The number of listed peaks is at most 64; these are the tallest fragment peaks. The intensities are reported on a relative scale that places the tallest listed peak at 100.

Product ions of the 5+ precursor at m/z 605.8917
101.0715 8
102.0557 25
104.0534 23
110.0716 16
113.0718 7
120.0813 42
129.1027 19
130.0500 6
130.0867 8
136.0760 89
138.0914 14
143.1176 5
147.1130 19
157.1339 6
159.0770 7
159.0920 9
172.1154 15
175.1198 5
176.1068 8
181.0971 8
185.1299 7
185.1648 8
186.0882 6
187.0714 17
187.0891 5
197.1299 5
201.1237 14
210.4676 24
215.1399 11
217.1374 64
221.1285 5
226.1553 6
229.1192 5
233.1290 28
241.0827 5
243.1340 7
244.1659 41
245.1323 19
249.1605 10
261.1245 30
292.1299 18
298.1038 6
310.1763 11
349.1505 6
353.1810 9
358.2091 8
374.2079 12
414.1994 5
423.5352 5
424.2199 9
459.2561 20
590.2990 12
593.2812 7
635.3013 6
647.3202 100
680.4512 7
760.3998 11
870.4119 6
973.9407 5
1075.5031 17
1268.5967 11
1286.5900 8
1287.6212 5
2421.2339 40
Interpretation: MLATAIHMMQGTPYIYQGEELGMTNPK [high]
Molecular formula: C132H209N33O40S4 | Mass error: +0.1 ppm | Bonds covered: 11 of 26 | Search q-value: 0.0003 | Precursor neutral mass: 3024.422 Da
Fragment ions:
101.0715 → imm. Q
102.0557 → imm. E
104.0534 → imm. M
110.0716 → imm. H
129.1027 → y(1)-18
130.0867 → y(1)-17
136.0760 → imm. Y
147.1130 → y(1)
157.1339 → internal-LA-28
159.0770 → internal-GT
185.1299 → internal-LA
186.0882 → internal-QG
187.0714 → internal-GE
215.1399 → internal-EL-28
217.1374 → a(2)
221.1285 → y(4)-18^2
226.1553 → y(2)-18
233.1290 → internal-PY-28
243.1340 → internal-EL
244.1659 → y(2)
245.1323 → b(2)
261.1245 → internal-PY
292.1299 → internal-YQ
349.1505 → internal-YQG
358.2091 → y(3)
374.2079 → internal-PYI
459.2561 → y(4)
590.2990 → y(5)
593.2812 → b(11)^2
635.3013 → b(12)-17^2
647.3202 → y(6)
760.3998 → y(7)
870.4119 → y(15)^2
1075.5031 → y(10)
1268.5967 → b(12)-18
1286.5900 → b(12)

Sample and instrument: organism=Bacillus subtilis subsp. subtilis str. 168. Recorded for this sample: strain: 168. The protease here was trypsin. Instrument for these spectra: Q Exactive.